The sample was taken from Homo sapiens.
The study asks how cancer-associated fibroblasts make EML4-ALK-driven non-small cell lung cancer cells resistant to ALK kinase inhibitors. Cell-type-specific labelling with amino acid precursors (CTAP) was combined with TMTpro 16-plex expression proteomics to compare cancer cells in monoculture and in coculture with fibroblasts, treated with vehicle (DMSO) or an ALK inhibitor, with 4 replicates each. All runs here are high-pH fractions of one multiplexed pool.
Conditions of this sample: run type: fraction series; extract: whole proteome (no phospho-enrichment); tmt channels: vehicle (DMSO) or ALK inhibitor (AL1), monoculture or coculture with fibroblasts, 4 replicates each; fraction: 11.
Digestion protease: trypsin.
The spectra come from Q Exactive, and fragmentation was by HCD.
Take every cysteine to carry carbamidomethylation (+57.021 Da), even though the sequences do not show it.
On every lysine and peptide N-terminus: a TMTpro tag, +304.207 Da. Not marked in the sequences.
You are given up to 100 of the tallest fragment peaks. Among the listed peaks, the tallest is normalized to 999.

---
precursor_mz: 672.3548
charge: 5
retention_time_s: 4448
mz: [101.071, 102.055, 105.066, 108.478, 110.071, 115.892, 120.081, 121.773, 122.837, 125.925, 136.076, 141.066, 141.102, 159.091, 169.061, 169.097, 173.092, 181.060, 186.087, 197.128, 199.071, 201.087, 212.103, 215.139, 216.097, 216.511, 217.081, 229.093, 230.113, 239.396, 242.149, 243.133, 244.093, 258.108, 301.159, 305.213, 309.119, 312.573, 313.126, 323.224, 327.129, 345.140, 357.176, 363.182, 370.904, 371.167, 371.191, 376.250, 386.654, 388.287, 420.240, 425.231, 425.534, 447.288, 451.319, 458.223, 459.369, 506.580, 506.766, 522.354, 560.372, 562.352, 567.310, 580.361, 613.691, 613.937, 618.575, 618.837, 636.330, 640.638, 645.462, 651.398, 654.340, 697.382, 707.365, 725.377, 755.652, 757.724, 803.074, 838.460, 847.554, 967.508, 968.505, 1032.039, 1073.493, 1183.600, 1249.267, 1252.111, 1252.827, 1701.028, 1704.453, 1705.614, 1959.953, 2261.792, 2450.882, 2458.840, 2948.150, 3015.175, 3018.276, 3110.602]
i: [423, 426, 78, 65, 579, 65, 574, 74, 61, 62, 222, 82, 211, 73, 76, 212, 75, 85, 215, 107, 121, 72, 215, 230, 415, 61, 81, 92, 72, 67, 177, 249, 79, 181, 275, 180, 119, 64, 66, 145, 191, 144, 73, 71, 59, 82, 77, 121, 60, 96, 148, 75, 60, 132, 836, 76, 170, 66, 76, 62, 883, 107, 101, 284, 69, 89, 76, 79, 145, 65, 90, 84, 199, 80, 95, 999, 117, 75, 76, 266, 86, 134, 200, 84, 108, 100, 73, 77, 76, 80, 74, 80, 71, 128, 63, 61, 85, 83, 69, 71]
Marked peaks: 451.319: y1+ +K; 1032.039: y14++; 420.240: b1+ +D; 567.310: b2+ +F; 654.340: b3+ +S; 725.377: b4+ +A; 838.460: b5+ +L; 967.508: b6+ +E; 562.352: y2-NH3+; 636.330: b3-H2O+; 707.365: b4-H2O+; 697.382: a4+; 327.129: int ESQ-H2O; 345.140: int ESQ; 357.176: int LQD; 371.191: int QEL; 458.223: int LESQ; 101.071: Q immonium; 102.055: E immonium; 120.081: F immonium; 305.213: intact tag
Interpretation: DFSALESQLQDTQELLQEENRQK
Probability: 90%
Modifications: only the fixed ones
Calculated monoisotopic mass: 3356.7345 Da
Bonds covered: 8 of 22
Protein: Myosin-9 (MYH9, P35579)
Location: 1302-1324
Taxon: Homo sapiens
Precursor neutral mass: 3356.738 Da
Residues whose order the peaks leave open: S7-L9, Q10-Q22